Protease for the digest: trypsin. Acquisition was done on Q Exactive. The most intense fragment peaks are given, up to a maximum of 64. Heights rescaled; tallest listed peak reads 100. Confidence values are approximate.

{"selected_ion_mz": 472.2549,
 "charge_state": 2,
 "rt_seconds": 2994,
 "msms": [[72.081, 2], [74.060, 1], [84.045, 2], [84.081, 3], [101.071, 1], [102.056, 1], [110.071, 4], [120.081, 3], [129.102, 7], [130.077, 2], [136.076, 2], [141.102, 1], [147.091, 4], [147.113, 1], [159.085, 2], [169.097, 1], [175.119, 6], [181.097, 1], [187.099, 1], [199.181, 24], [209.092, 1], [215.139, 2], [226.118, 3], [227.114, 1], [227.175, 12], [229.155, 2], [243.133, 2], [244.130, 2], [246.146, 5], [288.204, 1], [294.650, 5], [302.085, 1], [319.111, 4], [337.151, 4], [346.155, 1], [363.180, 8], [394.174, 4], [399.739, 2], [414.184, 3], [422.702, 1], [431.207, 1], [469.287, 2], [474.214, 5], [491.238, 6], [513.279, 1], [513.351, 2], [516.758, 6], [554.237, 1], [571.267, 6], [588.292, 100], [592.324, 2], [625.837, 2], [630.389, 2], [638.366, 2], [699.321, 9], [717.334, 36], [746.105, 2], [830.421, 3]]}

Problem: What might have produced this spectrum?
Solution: IIEPQGMR
Confidence: 0.99

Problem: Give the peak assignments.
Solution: y(5) (588.292), y(6) (717.334), a(2) (199.181), b(2) (227.175), y(6)-H2O (699.321), y(3) (363.180), y(4) (491.238), y(5)-NH3 (571.267), y(1) (175.119), y(4)-NH3 (474.214), y(5)²⁺ (294.650), int. PQ (226.118), y(7) (830.421), int. IE (243.133), int. IE-CO (215.139), Imm-E-H2O (84.045), Imm-E (102.056), Imm-Q (101.071), y(3)-NH3 (346.155)

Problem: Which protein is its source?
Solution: Inter-alpha-trypsin inhibitor heavy chain H2 (Itih2, Q61703), residues 215 to 222.

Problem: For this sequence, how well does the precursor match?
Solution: Calc. m/z 472.2551, error -0.5 ppm.

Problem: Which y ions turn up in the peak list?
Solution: y1, y3, y4, y5, y6 and y7.